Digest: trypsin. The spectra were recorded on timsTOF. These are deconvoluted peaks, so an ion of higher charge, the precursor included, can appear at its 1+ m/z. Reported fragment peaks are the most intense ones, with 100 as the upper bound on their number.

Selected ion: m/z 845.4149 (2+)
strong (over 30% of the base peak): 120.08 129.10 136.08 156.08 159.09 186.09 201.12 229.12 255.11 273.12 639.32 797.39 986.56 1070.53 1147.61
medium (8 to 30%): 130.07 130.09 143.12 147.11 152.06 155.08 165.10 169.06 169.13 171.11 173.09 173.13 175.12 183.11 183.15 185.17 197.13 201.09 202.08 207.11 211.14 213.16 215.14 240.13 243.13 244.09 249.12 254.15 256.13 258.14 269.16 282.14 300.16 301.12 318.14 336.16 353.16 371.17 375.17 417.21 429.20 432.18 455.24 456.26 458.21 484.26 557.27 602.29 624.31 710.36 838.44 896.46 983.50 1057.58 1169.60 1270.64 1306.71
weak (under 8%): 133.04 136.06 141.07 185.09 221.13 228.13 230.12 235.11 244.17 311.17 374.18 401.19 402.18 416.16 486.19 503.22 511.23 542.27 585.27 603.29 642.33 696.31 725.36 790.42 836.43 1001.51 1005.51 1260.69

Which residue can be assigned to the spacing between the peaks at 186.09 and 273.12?
The residue mass of serine (S) is 87.03, which matches the gap of 87.03.

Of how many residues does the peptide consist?
16 residues long.

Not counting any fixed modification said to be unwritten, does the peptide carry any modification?
The answer is no.

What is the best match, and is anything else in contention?
ANSFTVSSVSAPSWLH (99%)

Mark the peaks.
156.08 [y1], 269.16 [y2], 455.24 [y3], 542.27 [y4], 639.32 [y5], 710.36 [y6], 797.39 [y7], 896.46 [y8], 983.50 [y9], 1070.53 [y10], 1169.60 [y11], 1270.64 [y12], 186.09 [b2], 273.12 [b3], 169.06 [b2-17], 255.11 [b3-18], 402.18 [b4-18], 602.29 [b6-18], 173.13 [internal-TV-28], 183.11 [internal-TV-18], 185.09 [internal-PS], 201.12 [internal-TV], 202.08 [internal-NS], 207.11 [internal-SF-28], 221.13 [internal-FT-28], 235.11 [internal-SF], 240.13 [internal-VSA-18], 249.12 [internal-FT], 256.13 [internal-SAP], 258.14 [internal-VSA], 318.14 [internal-SFT-18], 336.16 [internal-SFT], 353.16 [internal-PSW-18], 371.17 [internal-PSW], 484.26 [internal-PSWL], 120.08 [imm. F], 159.09 [imm. W]